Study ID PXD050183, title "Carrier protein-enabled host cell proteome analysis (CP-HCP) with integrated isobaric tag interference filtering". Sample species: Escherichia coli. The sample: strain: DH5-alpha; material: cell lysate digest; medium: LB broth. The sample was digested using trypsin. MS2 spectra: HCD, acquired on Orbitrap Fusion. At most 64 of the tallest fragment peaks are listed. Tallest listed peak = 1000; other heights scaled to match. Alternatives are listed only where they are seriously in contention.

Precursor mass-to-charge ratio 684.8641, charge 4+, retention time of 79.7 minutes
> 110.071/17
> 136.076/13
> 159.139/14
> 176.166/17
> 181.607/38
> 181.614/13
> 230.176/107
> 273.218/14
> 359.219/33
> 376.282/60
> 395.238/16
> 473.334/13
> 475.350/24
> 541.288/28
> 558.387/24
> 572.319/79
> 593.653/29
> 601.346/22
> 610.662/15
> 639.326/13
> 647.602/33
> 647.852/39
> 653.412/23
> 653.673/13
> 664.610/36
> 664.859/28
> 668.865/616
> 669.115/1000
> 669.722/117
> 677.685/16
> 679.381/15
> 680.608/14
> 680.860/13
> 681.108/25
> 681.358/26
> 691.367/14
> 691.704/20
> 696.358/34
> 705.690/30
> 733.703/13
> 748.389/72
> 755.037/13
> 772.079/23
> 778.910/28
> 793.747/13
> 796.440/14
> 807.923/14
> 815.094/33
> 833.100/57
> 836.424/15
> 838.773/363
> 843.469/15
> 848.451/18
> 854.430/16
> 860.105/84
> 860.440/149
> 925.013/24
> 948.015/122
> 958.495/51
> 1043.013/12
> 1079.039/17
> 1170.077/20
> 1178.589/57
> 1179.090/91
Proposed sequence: [TMT6plex]-EIELEDK[TMT6plex]FENMGAQM[Oxidation]VK[TMT6plex] with a sodium ion in place of a proton (+21.982 Da) (unlocalised)
ID confidence: 30%
Lower-ranked matches: [TMT6plex]-EIELEDK[TMT6plex]FENM[Oxidation]GAQMVK[TMT6plex] + a sodium ion in place of a proton (+21.982 Da) (site open) (prob. 10%)
Same sequence; the site is what is uncertain.
Precursor neutral mass: 2735.427 Da
Marked peaks, assuming the first: precursor-64^4+i (669.115), precursor-64^4 (668.865), y1 (376.282), b6 (958.495), b1 (359.219), y11^3 (593.653), precursor-17^4+3i (681.358), precursor-17^4+2i (681.108), y2 (475.350), y3-64 (558.387), b3 (601.346), b5 (843.469), precursor-17^4 (680.608), precursor-17^4+i (680.860)